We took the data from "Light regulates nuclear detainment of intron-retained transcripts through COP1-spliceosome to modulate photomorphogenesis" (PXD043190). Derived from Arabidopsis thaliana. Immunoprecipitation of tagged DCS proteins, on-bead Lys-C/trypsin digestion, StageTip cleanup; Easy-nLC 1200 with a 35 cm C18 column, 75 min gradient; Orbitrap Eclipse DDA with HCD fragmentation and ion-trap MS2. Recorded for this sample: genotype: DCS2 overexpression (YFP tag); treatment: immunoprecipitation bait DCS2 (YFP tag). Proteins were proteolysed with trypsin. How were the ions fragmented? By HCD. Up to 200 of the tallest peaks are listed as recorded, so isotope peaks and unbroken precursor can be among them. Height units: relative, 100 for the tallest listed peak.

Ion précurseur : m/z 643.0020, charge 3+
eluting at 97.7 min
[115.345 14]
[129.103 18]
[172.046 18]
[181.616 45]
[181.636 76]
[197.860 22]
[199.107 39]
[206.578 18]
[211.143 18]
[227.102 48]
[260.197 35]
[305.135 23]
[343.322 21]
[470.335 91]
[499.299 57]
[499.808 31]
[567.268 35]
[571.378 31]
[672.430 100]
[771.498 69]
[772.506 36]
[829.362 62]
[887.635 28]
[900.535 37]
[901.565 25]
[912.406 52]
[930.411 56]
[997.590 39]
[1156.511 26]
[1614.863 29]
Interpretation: GVSHWFDTPEVTTPLLK
Estimated confidence: high
Close rivals: none
Modified residues: none; Elemental formula: C90H135N21O26; Error: -2.4 ppm; Share of listed intensity explained: 71%; Backbone bonds with an ion: 9 of 16; Observed mass: 1925.984 Da
Ions assigned: 129.10 -> a2, 199.11 -> internal TP, 211.14 -> internal PL, 227.10 -> internal PE, 260.20 -> y2, 470.34 -> y4, 499.30 -> y9^2, 567.27 -> b5, 571.38 -> y5, 672.43 -> y6, 771.50 -> y7, 772.51 -> y7 iso1, 829.36 -> b7, 900.54 -> y8, 912.41 -> b8-18, 930.41 -> b8, 997.59 -> y9, 1156.51 -> b10